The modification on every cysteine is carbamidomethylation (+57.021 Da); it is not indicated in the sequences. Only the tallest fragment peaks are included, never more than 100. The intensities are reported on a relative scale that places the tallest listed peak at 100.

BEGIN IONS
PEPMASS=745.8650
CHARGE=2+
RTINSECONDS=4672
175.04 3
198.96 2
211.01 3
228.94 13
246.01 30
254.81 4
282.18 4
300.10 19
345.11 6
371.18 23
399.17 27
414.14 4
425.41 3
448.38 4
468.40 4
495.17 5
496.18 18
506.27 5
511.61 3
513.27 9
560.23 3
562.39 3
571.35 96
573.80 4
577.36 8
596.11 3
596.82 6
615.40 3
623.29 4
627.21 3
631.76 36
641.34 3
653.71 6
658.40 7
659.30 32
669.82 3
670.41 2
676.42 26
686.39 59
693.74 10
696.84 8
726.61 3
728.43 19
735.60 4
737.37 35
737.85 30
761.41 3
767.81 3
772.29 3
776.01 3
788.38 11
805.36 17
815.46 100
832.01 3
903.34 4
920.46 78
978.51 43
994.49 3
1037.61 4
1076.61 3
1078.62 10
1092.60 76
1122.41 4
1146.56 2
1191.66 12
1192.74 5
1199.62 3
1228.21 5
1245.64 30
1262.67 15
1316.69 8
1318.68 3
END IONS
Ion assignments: 815.46 y(7), 571.35 y(5), 920.46 b(8), 1092.60 y(9), 686.39 y(6), 978.51 y(8), 631.76 y(11)^2, 1245.64 b(11), 246.01 y(2), 399.17 b(4) or y(7)-18^2, 676.42 b(6), 371.18 a(4), 300.10 b(3), 496.18 b(5)-17, 805.36 b(7), 1262.67 y(11), 1191.66 y(10), 788.38 b(7)-17, 513.27 b(5), 1316.69 b(12), 658.40 b(6)-18, 1192.74 y(10) 13C, 282.18 b(3)-18, 903.34 b(8)-17, 175.04 y(1), 1146.56 b(10)
Likeliest peptide: VEAVNYEDPEVAR
Reliability: 0.99
Alternative assignments: n/a
Modifications: none
Chemical formula: C64H99N17O24
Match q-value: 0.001
Neutral mass: 1489.715 Da

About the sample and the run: Source organism: Desulfosarcina variabilis str. Montpellier. Cell pellets lysed in urea/thiourea, reduced, alkylated, trypsin digested in solution; nanoLC 240-min gradient, captive spray, amaZon speed ETD ion trap, positive mode, top 20 MS/MS. The proteins were cleaved with trypsin. Which instrument? Bruker Daltonics amaZon series. Fragment masses are of low resolution, good to about 0.5 m/z.